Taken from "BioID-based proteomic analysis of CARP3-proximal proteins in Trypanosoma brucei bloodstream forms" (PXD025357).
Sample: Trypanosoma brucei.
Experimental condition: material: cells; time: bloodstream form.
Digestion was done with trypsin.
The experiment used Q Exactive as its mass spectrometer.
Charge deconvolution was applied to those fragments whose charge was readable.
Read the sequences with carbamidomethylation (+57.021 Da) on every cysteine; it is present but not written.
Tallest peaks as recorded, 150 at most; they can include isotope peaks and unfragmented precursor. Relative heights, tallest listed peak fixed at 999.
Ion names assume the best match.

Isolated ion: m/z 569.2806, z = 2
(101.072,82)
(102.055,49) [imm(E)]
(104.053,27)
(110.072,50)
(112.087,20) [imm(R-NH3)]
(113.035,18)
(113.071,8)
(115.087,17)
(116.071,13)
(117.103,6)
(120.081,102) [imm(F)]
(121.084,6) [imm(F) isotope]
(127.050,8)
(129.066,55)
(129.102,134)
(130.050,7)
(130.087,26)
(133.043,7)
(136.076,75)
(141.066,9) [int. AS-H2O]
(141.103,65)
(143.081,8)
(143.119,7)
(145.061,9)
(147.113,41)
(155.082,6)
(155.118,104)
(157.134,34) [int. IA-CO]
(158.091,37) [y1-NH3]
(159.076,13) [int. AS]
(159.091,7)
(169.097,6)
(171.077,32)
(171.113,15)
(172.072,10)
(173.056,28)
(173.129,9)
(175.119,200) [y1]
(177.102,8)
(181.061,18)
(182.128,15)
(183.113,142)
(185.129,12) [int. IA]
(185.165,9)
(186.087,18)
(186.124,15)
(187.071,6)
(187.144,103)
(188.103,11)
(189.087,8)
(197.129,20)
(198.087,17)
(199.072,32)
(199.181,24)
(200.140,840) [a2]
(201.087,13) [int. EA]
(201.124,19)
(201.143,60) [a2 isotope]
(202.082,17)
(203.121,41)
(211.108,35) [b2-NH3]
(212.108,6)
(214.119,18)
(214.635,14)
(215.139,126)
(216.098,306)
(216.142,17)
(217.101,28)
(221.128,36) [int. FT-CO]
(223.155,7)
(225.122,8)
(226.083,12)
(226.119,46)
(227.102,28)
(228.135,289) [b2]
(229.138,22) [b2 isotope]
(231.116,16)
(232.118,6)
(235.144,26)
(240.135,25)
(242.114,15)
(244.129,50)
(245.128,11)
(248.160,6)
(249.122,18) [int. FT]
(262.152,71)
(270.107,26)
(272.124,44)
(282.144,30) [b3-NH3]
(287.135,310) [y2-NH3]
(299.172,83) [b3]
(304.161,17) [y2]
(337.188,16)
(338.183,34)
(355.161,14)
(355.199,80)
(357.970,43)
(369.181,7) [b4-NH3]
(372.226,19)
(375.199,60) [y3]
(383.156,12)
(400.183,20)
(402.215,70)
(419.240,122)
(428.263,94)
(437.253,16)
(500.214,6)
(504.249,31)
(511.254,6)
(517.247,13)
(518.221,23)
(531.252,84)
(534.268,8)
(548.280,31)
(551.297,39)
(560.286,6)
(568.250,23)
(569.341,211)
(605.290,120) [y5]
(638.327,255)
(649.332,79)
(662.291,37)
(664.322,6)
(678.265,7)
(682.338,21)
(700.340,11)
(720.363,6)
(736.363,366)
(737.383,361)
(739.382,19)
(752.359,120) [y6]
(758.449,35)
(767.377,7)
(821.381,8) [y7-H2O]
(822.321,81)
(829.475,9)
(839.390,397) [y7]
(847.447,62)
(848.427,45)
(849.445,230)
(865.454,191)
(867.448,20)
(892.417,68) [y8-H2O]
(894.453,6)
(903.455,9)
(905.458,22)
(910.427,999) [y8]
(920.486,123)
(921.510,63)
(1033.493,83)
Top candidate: NIASFTEAER - 99%
PTMs: none | Theoretical neutral mass: 1136.5462 Da | Precursor error: +0.4 ppm | Explained intensity: 42% | Bonds covered: 7 of 9 | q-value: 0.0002